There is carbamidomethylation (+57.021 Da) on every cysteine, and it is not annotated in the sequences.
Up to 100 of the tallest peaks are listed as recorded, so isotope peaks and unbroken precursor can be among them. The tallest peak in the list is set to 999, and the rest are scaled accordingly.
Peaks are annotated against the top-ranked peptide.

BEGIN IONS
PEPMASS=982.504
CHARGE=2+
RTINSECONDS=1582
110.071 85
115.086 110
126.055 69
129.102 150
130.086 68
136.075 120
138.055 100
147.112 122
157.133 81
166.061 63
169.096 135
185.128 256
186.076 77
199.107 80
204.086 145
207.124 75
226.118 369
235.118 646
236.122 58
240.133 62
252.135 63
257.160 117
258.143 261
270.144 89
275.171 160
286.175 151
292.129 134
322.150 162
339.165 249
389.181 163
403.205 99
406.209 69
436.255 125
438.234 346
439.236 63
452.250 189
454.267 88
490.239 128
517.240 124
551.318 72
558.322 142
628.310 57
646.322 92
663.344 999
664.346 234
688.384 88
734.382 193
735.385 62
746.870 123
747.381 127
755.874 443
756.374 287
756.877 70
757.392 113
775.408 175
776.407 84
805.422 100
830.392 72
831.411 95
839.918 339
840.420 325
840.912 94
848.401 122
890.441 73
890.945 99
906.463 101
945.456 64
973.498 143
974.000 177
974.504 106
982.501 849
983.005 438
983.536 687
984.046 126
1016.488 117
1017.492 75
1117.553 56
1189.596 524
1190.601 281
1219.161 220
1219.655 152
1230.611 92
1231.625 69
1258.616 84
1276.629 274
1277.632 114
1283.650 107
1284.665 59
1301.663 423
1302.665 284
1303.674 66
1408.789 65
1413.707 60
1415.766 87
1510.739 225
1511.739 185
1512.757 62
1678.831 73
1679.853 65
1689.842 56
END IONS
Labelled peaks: 147.112 -> y1+; 275.171 -> y2+; 438.234 -> y3+; 663.344 -> y5+; 734.382 -> y6+; 805.422 -> y7+; 906.463 -> y8+; 1189.596 -> y10+; 1276.629 -> y11+; 1510.739 -> y13+; 755.874 -> y13++; 1678.831 -> y15+; 839.918 -> y15++; 890.441 -> y16++; 185.128 -> b2+; 286.175 -> b3+; 454.267 -> b5+; 551.318 -> b6+; 775.408 -> b8+; 1301.663 -> b13+; 1689.842 -> b16+; 129.102 -> y1-H2O+; 130.086 -> y1-NH3+; 257.160 -> y2-H2O+; 258.143 -> y2-NH3+; 646.322 -> y5-NH3+; 1258.616 -> y11-H2O+; 746.870 -> y13-H2O++; 831.411 -> y15-NH3++; 436.255 -> b5-H2O+; 757.392 -> b8-H2O+; 1283.650 -> b13-H2O+; 157.133 -> a2+; 973.498 -> parent-H2O++; 982.501 -> parent++; 169.096 -> PA internal; 199.107 -> TP internal; 207.124 -> PH-CO internal; 226.118 -> PQ internal; 235.118 -> PH internal; 240.133 -> AAP internal; 252.135 -> ATP-H2O internal; 270.144 -> ATP internal; 292.129 -> QY internal; 322.150 -> PHS internal; 389.181 -> PQY internal; 403.205 -> PAPH internal; 490.239 -> PAPHS internal; 517.240 -> PQYQ internal; 110.071 -> immonium H; 136.075 -> immonium Y; 236.122 -> PH internal isotope; 439.236 -> y3+ isotope; 664.346 -> y5+ isotope; 735.385 -> y6+ isotope; 756.374 -> y13++ isotope; 756.877 -> y13++ 2nd isotope; 776.407 -> b8+ isotope; 840.420 -> y15++ isotope; 890.945 -> y16++ isotope; 974.000 -> parent-H2O++ isotope; 974.504 -> parent-H2O++ 2nd isotope; 983.005 -> parent++ isotope; 1190.601 -> y10+ isotope; 1277.632 -> y11+ isotope; 1302.665 -> b13+ isotope; 1303.674 -> b13+ 2nd isotope; 1511.739 -> y13+ isotope
Ranked matches:
1. IATPAPHSPWTAAPQYQK	0.99
Theoretical neutral mass: 1962.9952 Da | Residues whose order the peaks leave open: I1-A2, P4-A5, P9-W10, P14-Q15

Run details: Biological source: Homo sapiens. Recorded for this sample: material: urine; clinical group: healthy; extract: protein fraction (ultrafiltration retentate, digested); fraction: fraction 6; method: LC-MS/MS, Q Exactive. Frag. method: HCD.